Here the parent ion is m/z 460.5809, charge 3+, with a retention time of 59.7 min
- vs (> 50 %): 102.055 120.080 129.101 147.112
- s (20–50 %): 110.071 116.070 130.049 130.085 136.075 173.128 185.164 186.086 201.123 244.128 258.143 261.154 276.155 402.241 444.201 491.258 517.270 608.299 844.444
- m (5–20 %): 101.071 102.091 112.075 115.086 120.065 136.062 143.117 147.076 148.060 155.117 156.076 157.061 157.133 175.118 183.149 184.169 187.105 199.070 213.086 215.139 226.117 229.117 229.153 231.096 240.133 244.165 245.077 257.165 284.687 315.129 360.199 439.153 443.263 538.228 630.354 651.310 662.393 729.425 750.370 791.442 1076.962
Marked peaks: {"y1": 175.118, "y4": 402.241, "y5": 517.270, "y6": 630.354, "y7": 729.425, "y8": 844.444, "y9²⁺": 491.258, "b6": 651.310, "b7": 750.370, "a2": 185.164, "Imm-H": 110.071}
Assignment: IVADHDVIDIGGR
Confidence: very high
Mods: none | Calculated mass: 1378.7205 Da | Precursor error: +0.3 ppm | Explained intensity: 19% | Cleavages seen: 7 of 12 | Protein match: MBL fold metallo-hydrolase (GXM18_09950, A0ABX6JAF7)

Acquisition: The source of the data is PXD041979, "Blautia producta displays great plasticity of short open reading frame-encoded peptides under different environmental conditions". The sample analysed here came from Blautia producta ATCC 27340 = DSM 2950. Sample conditions: strain: DSM 2950; genome: CP039126; material: cells; time: exponential phase; medium: YCFA; extract: low-molecular-weight fraction, basic depletion (ACN/TEAB). Protein cleavage by trypsin. Ions fragmented via HCD.